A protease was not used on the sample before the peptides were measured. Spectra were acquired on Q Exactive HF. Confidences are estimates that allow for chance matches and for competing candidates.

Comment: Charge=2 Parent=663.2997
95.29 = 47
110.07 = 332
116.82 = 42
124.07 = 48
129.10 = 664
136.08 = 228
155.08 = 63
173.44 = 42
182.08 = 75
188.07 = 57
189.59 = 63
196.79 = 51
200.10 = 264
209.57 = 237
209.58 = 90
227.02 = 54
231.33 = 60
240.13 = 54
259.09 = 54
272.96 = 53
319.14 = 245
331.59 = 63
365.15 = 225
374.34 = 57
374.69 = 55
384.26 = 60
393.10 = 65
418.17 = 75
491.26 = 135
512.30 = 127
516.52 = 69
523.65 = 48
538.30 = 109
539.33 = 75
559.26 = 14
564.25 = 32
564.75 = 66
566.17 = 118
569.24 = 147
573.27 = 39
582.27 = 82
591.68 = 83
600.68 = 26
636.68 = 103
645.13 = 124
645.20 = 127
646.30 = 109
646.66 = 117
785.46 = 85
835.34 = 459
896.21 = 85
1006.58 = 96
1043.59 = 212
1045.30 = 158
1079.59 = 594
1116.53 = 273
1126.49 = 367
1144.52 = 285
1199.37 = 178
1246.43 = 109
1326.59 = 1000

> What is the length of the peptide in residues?
Peptide length = 10 residues.

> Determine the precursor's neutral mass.
Taking the proton mass 1.00728 off the m/z and then multiplying by 2 gives 1324.585 Da.

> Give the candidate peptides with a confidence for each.
AQKYHEYSHY
Confidence: very high, 99%
Close rivals: nothing close

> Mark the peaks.
835.34 (y6), 1126.49 (y8), 110.07 (immonium H), 1144.52 (b9), 1116.53 (a9), 200.10 (b2), 319.14 (y2), 136.08 (immonium Y), 569.24 (y4), 491.26 (b4), 182.08 (y1), 418.17 (y6 2+), 564.25 (b9-NH3 2+)

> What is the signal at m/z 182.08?
Assignment for m/z 182.08: y1, i.e. the last residue (Y), charge 1+.

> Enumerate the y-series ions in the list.
y1, y2, y4, y6 and y8.

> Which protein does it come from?
Protein unc-93 homolog B1 (UNC93B1, Q9H1C4), residues 187 to 196.

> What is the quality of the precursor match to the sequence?
Error in ppm: +0.9 (calculated m/z 663.2991).